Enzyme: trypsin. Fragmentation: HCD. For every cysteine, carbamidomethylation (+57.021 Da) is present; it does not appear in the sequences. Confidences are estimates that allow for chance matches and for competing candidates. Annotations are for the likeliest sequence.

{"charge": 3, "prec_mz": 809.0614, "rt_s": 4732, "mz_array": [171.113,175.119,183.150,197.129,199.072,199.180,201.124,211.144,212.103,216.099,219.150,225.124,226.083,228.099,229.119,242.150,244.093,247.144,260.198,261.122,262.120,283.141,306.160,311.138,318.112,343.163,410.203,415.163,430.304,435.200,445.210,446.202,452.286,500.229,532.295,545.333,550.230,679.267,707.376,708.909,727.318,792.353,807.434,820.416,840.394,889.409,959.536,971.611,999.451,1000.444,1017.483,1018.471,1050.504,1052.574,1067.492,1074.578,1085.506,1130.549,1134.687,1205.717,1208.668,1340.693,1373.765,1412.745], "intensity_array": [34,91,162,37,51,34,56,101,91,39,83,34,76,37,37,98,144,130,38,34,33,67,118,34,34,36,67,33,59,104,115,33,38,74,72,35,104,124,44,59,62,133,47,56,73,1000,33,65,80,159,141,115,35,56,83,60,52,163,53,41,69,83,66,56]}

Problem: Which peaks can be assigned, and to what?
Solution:
175.119 y1+
306.160 y2+
435.200 y3+
550.230 y4+
679.267 y5+
792.353 y6+
889.409 y7+
445.210 y7++
1017.483 y8+
1130.549 y9+
1340.693 y11+
247.144 b2+
410.203 b3+
727.318 b6+
840.394 b7+
1085.506 b10+
999.451 y8-H2O+
1000.444 y8-NH3+
500.229 y8-H2O++
1067.492 b10-H2O+
219.150 a2+
171.113 GI internal
183.150 PI-CO internal
211.144 PI internal
242.150 IQ internal
311.138 FY internal
318.112 MEG internal
343.163 TGSP internal
452.286 PIIQ internal

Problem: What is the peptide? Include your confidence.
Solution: VFYMEGITGSPIIQPLEDEMR
Conf.: 0.90

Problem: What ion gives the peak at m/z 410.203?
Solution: The signal at m/z 410.203 is annotated b3+: the first 3 residues (VFY), charge 1+.